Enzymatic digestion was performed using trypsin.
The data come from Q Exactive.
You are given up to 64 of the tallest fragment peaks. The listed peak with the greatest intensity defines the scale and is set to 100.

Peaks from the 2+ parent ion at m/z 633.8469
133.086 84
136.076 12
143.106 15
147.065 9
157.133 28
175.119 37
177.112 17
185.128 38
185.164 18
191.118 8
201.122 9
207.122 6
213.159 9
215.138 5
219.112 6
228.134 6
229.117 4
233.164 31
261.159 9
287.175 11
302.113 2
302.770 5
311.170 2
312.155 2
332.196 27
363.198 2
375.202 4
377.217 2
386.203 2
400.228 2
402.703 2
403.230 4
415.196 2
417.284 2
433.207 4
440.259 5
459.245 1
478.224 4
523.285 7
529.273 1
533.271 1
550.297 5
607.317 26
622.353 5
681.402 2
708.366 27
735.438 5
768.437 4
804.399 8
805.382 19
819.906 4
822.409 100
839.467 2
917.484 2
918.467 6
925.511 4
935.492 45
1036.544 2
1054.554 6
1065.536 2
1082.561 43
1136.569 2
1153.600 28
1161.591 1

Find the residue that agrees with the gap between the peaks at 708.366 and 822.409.
The match is asparagine (N): gap 114.043, residue mass 114.043.

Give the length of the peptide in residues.
Number of residues: 11.

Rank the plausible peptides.
IAFINTGFLDR [98%]

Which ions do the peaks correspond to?
822.409 = y7+, 935.492 = y8+, 1082.561 = y9+, 185.128 = b2+, 175.119 = y1+, 233.164 = internal FI-CO, 157.133 = a2+, 1153.600 = y10+, 332.196 = b3+, 708.366 = y6+, 607.317 = y5+, 805.382 = y7-NH3+, 261.159 = internal FI, 201.122 = internal LD-CO, 191.118 = internal AF-CO, 804.399 = y7-H2O+, 918.467 = y8-NH3+, 219.112 = internal AF, 228.134 = internal IN, 550.297 = y4+, 229.117 = internal LD, 433.207 = internal GFLD, 375.202 = internal FIN, 403.230 = y3+, 1136.569 = y10-NH3+, 386.203 = y3-NH3+, 402.703 = y7-H2O++, 1065.536 = y9-NH3+, 917.484 = y8-H2O+, 459.245 = y8-H2O++, 533.271 = y4-NH3+

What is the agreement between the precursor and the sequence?
The calculated m/z comes out at 633.8457, for an error of +1.9 ppm.